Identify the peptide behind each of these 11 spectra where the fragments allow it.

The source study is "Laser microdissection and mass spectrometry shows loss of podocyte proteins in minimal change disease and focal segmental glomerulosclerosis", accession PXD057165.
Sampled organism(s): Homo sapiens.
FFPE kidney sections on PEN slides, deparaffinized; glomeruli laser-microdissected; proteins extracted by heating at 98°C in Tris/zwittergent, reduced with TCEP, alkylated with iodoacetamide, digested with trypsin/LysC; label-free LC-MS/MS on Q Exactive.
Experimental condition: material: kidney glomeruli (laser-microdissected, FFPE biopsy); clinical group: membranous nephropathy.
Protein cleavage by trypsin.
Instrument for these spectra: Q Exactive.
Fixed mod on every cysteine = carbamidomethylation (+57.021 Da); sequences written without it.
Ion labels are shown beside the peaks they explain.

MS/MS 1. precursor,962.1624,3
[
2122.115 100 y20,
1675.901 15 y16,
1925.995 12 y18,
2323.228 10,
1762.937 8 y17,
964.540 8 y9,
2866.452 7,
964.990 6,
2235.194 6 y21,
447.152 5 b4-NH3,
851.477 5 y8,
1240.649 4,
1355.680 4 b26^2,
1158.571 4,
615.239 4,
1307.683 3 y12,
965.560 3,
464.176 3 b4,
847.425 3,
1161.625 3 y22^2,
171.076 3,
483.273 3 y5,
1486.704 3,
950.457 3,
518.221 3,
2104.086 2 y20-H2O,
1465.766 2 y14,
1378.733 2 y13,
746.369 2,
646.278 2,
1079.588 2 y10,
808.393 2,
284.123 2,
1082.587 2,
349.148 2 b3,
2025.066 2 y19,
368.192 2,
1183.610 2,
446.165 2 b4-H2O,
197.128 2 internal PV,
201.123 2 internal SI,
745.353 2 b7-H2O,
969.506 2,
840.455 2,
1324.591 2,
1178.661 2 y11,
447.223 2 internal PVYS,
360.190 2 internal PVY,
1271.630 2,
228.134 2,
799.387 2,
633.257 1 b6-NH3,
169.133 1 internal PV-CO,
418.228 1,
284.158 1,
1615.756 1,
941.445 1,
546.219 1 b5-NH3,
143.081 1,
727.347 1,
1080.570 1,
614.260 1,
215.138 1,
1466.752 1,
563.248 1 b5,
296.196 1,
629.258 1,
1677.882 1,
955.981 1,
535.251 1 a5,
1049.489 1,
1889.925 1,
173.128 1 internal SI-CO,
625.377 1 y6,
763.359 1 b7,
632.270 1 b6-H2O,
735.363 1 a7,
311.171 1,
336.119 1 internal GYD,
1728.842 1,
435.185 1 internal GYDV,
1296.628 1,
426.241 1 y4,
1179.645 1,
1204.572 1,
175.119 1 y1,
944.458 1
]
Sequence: QGYDVSIPVYSPLSAEVDLPEK[+14.0157]GPGPR, probable

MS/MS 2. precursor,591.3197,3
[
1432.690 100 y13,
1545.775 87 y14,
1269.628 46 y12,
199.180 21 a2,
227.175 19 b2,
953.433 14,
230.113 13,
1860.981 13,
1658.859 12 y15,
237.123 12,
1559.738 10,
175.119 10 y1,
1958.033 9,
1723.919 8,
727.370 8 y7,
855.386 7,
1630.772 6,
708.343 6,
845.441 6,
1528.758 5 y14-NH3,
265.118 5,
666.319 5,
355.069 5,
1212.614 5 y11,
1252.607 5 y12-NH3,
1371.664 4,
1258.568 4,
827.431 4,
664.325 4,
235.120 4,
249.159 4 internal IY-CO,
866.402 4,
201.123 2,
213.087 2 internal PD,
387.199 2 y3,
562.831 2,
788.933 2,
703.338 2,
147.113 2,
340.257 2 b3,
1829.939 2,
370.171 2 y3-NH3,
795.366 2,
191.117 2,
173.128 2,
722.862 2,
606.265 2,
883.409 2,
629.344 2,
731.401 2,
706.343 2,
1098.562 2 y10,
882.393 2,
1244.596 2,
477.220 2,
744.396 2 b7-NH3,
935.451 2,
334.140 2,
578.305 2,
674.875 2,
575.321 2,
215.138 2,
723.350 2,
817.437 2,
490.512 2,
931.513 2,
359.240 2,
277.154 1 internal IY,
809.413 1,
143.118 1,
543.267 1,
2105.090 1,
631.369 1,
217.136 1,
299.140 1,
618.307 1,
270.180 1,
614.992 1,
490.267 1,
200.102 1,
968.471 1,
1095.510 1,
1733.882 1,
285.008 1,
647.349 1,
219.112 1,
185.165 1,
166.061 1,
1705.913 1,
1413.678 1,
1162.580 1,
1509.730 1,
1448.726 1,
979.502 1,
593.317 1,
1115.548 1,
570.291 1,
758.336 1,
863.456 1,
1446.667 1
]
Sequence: LLIYGNSNR[+14.0157]PSGVPDR, probable

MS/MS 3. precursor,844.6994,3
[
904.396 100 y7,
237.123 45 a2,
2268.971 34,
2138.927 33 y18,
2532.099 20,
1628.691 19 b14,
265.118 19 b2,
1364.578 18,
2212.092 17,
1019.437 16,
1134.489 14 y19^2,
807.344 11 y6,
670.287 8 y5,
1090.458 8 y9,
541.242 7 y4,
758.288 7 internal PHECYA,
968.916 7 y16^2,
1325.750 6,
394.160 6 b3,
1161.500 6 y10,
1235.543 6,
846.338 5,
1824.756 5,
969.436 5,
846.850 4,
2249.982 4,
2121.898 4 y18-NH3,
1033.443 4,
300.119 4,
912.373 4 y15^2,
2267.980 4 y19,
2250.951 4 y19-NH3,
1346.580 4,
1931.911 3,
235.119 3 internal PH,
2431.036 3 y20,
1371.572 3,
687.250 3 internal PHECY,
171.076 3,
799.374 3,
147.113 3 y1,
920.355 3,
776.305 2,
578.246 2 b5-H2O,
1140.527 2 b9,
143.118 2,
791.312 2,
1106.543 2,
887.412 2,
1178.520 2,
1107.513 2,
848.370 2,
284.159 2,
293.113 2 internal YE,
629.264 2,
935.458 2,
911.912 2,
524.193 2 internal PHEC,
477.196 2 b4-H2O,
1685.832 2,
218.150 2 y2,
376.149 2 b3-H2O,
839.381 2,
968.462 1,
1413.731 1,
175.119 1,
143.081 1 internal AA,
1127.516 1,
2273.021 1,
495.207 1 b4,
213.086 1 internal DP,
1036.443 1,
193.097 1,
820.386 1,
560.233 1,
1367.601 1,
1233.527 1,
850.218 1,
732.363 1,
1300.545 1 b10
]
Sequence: TYETTLEK[+14.0157]CCAAADPHECYAK, favoured; or TYETTLE[+14.0157]KCCAAADPHECYAK, outside chance
These differ only in where the modification sits.

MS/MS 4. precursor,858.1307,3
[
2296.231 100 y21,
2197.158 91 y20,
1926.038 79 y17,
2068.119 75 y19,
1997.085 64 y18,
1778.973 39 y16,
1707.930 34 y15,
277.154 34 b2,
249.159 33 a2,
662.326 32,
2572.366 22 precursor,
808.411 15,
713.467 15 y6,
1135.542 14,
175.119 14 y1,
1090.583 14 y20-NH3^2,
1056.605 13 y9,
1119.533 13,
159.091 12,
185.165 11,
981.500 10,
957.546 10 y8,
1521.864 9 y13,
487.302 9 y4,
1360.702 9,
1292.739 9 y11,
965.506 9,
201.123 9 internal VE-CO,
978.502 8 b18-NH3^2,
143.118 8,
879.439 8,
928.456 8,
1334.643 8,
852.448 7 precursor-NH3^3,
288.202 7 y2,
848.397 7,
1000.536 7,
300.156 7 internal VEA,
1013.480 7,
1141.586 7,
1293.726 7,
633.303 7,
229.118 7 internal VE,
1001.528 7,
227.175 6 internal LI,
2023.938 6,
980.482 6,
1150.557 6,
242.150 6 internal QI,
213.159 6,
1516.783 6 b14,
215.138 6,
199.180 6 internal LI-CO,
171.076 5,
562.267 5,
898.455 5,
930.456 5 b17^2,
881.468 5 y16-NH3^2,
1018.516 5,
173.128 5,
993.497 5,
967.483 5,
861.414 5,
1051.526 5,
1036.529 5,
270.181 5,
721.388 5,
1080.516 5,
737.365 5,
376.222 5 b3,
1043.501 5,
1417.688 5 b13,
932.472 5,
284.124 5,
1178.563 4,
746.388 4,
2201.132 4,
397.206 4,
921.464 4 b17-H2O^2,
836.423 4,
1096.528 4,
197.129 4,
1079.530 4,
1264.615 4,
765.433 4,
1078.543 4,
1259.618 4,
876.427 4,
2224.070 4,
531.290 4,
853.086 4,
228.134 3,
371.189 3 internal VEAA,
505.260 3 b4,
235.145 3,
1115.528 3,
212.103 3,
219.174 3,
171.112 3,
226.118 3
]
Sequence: LYVEAAFAGESK[+14.0157]HVVEDLIAQIR, probable

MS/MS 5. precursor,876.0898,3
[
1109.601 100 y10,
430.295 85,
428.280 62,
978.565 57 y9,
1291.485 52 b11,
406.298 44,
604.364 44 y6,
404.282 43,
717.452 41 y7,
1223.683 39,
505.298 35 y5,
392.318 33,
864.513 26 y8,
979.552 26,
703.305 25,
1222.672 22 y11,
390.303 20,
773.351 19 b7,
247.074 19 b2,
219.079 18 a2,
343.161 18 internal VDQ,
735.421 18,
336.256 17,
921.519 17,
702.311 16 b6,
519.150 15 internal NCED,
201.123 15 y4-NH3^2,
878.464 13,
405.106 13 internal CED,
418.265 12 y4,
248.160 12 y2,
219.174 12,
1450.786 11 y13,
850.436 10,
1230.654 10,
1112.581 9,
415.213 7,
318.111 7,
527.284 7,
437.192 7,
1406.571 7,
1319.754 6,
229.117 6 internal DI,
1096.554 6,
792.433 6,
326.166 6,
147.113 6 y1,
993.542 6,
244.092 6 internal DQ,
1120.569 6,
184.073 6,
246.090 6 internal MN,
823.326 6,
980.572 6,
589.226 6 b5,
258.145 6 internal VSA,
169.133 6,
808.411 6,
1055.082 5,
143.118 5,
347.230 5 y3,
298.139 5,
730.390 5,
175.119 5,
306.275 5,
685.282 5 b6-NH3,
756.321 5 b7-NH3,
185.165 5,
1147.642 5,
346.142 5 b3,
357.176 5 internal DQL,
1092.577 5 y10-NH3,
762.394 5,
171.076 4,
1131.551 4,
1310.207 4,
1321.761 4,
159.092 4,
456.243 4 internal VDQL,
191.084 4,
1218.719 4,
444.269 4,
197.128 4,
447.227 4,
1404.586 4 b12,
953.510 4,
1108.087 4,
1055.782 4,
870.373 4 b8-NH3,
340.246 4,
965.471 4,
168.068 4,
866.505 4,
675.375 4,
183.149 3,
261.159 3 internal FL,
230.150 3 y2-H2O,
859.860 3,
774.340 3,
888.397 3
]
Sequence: N[+0.9840]MVDQLANCEDILMNFLVSAVTK, probable

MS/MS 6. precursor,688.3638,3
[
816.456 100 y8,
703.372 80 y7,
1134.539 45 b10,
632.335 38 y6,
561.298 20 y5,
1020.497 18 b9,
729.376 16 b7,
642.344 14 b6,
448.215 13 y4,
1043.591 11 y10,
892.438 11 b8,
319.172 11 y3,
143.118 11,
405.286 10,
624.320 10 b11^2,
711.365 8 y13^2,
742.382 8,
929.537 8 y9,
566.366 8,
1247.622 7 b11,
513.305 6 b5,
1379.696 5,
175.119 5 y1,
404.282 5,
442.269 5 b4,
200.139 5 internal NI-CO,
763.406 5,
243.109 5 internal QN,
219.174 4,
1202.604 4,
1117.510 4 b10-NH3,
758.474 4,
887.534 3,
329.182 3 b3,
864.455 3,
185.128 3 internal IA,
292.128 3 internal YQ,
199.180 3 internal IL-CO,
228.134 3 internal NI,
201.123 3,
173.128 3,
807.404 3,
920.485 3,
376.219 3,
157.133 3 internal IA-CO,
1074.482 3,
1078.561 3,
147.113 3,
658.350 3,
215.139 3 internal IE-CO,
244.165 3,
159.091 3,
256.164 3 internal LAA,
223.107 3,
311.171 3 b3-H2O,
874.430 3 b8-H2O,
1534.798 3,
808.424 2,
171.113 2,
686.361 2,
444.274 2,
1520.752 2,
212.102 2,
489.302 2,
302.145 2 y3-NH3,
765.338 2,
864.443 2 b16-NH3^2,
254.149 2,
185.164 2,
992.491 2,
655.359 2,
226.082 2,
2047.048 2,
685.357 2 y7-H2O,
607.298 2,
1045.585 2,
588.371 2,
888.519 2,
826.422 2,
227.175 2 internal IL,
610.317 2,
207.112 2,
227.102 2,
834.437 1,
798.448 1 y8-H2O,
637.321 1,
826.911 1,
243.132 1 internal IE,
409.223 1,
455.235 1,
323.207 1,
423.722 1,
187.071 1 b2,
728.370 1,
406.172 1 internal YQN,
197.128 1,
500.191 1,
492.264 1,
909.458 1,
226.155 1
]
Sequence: GEK[+14.0157]IAESYQNILAAIEGSR, probable

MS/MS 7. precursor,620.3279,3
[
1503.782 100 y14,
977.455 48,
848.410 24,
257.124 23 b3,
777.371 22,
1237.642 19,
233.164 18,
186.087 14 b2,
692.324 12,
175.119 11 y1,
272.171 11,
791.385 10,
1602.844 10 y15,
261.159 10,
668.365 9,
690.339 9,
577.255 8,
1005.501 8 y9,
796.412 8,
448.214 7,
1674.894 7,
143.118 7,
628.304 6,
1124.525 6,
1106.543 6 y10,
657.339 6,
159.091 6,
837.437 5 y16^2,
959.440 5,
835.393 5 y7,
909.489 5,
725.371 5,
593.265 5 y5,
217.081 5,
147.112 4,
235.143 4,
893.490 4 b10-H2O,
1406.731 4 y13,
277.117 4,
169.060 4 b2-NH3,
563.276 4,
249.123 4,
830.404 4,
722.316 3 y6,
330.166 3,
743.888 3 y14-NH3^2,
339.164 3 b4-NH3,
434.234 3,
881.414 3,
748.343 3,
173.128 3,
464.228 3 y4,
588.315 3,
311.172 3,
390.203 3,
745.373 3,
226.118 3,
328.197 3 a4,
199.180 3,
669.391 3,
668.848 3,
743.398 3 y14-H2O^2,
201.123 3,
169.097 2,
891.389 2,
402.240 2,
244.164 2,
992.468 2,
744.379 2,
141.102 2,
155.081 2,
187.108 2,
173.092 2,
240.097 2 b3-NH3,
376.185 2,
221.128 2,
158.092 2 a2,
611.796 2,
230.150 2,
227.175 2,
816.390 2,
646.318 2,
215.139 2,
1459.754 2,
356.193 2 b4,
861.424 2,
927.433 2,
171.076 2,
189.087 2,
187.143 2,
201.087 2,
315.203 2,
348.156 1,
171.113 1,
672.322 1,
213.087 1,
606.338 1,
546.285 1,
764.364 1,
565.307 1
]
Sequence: GQAVPASK[+14.0157]TGILEESMAR, probable

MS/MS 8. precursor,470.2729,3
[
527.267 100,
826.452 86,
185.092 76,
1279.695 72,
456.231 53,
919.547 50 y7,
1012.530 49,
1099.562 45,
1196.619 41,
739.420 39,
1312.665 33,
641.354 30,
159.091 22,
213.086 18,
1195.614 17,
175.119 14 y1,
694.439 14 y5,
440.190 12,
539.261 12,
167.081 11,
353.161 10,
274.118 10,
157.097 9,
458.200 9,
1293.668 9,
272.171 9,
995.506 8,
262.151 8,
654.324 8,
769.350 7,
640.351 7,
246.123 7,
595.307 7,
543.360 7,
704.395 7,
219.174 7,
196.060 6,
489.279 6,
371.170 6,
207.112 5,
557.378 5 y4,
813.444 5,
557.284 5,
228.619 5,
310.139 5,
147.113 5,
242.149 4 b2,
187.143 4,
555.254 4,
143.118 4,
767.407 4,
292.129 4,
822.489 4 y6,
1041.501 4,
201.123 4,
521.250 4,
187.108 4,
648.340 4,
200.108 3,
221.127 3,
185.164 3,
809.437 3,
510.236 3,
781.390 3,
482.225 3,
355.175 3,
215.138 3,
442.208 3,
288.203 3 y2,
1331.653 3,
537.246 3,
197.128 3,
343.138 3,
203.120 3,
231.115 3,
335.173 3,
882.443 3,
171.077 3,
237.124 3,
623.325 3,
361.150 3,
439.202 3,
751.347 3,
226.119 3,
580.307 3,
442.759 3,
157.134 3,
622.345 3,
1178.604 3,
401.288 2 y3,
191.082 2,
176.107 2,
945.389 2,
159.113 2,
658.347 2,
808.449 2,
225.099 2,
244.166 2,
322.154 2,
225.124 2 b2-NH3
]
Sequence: LQFTPQHK[+27.9949]LLR, uncertain

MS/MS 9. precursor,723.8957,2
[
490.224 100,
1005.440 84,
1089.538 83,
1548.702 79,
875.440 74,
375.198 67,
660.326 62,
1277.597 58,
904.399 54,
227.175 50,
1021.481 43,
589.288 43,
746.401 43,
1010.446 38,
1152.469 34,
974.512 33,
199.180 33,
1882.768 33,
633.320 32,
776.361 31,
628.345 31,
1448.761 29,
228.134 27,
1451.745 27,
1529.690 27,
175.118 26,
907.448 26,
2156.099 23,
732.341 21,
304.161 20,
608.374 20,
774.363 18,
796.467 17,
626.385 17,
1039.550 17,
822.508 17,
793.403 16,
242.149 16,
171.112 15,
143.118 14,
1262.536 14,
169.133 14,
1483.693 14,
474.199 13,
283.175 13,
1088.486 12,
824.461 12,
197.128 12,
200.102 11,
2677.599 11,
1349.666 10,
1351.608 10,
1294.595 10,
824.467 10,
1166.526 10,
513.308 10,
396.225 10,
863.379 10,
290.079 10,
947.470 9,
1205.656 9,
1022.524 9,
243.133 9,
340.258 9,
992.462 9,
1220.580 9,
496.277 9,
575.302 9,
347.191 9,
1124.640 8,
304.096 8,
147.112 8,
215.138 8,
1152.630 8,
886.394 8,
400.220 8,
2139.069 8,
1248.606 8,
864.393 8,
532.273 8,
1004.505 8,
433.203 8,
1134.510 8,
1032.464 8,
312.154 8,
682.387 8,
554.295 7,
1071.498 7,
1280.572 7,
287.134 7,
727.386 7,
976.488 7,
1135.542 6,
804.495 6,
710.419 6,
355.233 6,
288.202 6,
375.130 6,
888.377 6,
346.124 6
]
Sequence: not identified

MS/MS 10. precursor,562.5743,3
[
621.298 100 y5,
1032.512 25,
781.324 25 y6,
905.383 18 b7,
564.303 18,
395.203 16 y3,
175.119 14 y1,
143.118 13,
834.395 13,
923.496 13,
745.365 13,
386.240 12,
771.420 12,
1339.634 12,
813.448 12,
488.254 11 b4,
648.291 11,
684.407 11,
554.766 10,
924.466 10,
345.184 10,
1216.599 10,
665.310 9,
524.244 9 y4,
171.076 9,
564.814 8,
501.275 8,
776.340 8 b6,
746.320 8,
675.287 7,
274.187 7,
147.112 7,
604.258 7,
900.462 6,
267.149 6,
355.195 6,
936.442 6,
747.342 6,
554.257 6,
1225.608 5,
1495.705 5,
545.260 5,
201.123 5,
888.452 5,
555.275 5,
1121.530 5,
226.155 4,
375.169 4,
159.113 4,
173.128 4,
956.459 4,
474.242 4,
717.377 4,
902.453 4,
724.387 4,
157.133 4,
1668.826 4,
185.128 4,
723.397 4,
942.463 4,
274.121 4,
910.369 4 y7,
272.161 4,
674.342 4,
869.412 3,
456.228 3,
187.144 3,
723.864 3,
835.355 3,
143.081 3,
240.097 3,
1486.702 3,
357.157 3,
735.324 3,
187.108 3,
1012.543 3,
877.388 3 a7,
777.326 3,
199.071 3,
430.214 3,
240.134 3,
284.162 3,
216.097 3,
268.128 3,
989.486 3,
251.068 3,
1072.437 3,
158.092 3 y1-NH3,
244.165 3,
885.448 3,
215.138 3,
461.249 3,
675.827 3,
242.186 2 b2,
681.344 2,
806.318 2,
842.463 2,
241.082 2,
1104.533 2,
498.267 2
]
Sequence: VK[+14.0157]MDCQECPEGYR, probable

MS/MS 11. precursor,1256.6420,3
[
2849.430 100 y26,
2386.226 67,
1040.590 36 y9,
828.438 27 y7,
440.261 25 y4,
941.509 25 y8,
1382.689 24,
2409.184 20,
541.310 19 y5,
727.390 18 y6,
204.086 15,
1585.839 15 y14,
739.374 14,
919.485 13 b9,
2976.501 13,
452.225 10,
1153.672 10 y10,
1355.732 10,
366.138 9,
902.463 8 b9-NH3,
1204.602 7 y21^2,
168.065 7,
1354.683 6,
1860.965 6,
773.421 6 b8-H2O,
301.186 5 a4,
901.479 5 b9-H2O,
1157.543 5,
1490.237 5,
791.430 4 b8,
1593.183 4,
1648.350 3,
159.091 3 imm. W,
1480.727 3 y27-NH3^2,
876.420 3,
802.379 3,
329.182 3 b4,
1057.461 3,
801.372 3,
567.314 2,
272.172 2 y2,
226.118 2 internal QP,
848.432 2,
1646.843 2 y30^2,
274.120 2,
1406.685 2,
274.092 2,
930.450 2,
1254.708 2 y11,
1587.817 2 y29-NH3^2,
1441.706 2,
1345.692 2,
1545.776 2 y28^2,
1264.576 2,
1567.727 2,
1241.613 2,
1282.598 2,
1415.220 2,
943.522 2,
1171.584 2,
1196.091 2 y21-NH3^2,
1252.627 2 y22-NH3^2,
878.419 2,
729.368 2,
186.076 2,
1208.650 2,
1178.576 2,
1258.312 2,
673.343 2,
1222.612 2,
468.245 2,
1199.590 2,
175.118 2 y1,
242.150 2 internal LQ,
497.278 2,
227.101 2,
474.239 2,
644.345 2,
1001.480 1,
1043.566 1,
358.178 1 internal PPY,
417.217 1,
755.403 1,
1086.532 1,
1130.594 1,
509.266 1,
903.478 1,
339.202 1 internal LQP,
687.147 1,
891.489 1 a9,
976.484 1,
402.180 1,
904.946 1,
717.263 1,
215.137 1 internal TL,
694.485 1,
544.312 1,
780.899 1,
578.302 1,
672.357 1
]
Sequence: ATGVFTTLQPGSSIPPYNTEVTETTIVITWTPAPR + a sodium ion in place of a proton (+21.982 Da) (site open), probable